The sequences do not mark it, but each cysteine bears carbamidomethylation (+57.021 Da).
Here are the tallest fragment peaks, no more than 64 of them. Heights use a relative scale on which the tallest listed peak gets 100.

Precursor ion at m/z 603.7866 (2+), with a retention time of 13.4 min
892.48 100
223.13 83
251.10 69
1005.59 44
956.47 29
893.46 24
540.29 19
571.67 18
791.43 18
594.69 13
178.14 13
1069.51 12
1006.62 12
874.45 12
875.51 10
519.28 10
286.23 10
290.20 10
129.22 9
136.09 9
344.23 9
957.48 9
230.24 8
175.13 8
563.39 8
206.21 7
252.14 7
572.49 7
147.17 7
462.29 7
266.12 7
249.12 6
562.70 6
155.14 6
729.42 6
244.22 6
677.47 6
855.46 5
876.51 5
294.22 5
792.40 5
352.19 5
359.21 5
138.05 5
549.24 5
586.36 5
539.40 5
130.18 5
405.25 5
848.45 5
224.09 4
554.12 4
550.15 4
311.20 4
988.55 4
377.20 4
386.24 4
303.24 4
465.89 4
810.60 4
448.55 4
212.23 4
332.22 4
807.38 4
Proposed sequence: HLTNQYM(+15.99)QR, 0.99
PTMs: oxidation on M7 | Formula: C50H79N17O16S | Calculated monoisotopic mass: 1205.5611 Da | Mass error: -2.1 ppm | Explained intensity: 34% | Cleavages seen: 5 of 8 | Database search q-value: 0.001 | Neutral mass: 1205.559 Da | Peptide ends: one end was not made by the enzyme
Labelled peaks: 136.09 (immonium Y) | 175.13 (y1) | 223.13 (a2) | 251.10 (b2) | 286.23 (y2-NH3) | 303.24 (y2) | 352.19 (b3) | 594.69 (parent-H2O++) | 729.42 (a6) | 855.46 (y6) | 956.47 (y7) | 957.48 (y7 isotope) | 1069.51 (y8)

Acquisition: Sampled organism(s): Homo sapiens. Experimental condition: run type: fraction series; strain: HCCLM3; material: cultured cells; health: hepatocellular carcinoma; medium: DMEM with 10% fetal bovine serum; extract: whole-cell lysate tryptic peptides, high-pH reversed-phase fractionated; fraction: 3. Peptides were produced with trypsin as the protease. Setup: Q Exactive HF, HCD. Fragment m/z values are accurate only to about 0.5.